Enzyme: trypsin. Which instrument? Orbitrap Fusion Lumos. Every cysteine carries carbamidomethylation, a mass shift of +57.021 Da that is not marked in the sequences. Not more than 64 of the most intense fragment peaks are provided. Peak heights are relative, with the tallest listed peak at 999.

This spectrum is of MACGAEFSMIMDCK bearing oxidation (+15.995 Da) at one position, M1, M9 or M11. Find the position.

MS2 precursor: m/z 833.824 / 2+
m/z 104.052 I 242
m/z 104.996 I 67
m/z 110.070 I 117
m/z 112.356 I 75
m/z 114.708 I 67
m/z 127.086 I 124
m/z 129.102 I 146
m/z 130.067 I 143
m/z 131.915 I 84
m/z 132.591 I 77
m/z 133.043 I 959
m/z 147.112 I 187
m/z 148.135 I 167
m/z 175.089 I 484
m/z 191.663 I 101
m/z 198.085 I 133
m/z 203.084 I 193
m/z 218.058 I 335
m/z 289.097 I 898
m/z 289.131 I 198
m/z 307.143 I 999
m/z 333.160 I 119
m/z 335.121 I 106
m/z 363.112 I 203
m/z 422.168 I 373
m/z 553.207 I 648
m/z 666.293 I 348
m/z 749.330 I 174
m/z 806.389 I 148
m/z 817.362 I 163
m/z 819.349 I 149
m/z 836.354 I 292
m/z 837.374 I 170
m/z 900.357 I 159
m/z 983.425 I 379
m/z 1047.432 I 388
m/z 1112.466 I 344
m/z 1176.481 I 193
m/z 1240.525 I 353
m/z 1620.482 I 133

Compatible with y4 at 553.207 and y5 at 666.293: M9. Not compatible: M11. b2 at 203.084, b3 at 363.112 and y8 at 1047.432 can be matched with the modification on M9, but not with it on M1. Modification site M9, peptide MACGAEFSM[Oxidation]IMDCK.

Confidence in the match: almost certain
Fragment assignments:
147.112	y1 +K
307.143	y2 +C
422.168	y3 +D
553.207	y4 +M
666.293	y5 +I
900.357	y7 +SM[Oxidation]
1047.432	y8 +F
1176.481	y9 +E
203.084	b2 +MA
363.112	b3 +C
129.102	y1-18
289.131	y2-18
749.330	y6-64
983.425	y8-64
1112.466	y9-64
1240.525	y11-64
175.089	a2
335.121	a3
218.058	int(CG)
289.097	int(ACG)
104.052	M immonium
133.043	C(cam) immonium